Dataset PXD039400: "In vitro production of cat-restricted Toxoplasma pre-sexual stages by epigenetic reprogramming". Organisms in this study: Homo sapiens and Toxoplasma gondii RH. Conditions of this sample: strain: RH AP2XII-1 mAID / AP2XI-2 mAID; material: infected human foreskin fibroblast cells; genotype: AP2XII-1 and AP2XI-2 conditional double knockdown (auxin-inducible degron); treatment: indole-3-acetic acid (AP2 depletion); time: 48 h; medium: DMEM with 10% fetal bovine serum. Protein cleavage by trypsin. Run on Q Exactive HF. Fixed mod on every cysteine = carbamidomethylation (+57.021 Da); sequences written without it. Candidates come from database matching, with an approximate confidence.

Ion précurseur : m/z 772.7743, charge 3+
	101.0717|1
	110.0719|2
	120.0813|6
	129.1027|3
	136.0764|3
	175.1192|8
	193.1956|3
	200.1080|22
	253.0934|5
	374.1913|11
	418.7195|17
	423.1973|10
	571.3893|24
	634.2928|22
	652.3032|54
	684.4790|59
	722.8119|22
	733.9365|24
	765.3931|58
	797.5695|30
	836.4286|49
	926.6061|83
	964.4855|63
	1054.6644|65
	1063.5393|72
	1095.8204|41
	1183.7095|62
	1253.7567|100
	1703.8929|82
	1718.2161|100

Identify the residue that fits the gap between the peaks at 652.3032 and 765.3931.
Here the gap is 113.0899, a match for leucine or isoleucine (L/I) with its residue mass of 113.0841.

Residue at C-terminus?
Arginine, symbol R.

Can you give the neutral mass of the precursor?
The m/z less the proton mass (1.00728), all multiplied by 3, is 2315.301 Da.

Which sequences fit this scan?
{"HDVAQTIAQVAQQELIALLVR": "near certain, 99%"}

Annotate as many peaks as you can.
ion	m/z
imm Q	101.0717
imm H	110.0719
y1+	175.1192
b2+	253.0934
b7-H2O++	374.1913
b8++	418.7195
b4+	423.1973
y5+	571.3893
b6-H2O+	634.2928
b6+	652.3032
y6+	684.4790
b7+	765.3931
y7+	797.5695
b8+	836.4286
y8+	926.6061
b9+	964.4855
y9+	1054.6644
y11+	1253.7567

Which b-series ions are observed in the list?
b2, b4, b6, b7, b8 and b9.